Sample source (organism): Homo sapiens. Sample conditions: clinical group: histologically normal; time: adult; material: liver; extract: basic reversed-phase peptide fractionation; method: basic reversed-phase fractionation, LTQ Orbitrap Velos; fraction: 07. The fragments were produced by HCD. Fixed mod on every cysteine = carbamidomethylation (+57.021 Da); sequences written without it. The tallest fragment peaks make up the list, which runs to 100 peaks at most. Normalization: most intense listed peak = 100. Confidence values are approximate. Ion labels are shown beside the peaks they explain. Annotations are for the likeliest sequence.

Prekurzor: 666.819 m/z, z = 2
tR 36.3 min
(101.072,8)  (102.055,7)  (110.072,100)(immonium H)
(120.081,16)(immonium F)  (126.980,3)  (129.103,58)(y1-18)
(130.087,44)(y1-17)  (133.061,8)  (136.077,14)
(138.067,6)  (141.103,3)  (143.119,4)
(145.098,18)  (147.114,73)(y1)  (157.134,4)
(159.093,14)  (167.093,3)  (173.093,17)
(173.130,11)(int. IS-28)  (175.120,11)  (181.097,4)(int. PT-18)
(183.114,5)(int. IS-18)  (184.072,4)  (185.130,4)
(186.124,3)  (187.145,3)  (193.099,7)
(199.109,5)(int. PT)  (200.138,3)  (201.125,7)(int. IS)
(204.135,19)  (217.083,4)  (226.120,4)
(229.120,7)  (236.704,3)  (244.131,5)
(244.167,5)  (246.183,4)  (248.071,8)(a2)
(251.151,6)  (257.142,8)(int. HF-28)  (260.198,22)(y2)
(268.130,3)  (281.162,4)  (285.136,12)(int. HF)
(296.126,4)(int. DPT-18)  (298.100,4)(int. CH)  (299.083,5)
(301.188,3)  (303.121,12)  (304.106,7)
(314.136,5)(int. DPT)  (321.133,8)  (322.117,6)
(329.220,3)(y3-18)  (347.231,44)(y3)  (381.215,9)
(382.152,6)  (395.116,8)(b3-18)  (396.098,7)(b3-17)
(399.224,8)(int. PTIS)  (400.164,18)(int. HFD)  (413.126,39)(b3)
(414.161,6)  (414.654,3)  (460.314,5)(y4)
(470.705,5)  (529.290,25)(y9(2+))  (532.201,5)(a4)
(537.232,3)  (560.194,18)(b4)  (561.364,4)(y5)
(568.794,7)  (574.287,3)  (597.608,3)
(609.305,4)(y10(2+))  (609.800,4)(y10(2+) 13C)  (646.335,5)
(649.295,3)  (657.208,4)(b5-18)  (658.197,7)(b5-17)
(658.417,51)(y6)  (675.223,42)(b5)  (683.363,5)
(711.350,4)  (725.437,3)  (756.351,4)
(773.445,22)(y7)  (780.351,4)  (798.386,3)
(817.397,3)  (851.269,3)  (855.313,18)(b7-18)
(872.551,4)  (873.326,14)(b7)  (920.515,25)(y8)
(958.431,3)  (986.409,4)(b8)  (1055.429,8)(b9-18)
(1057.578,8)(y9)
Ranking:
  N[+0.9840]CHFDPTISLK (almost certain)
Bond coverage: 10 of 10; Protein's organism: Homo sapiens; Neutral mass: 1331.623 Da; Order taken from the database: none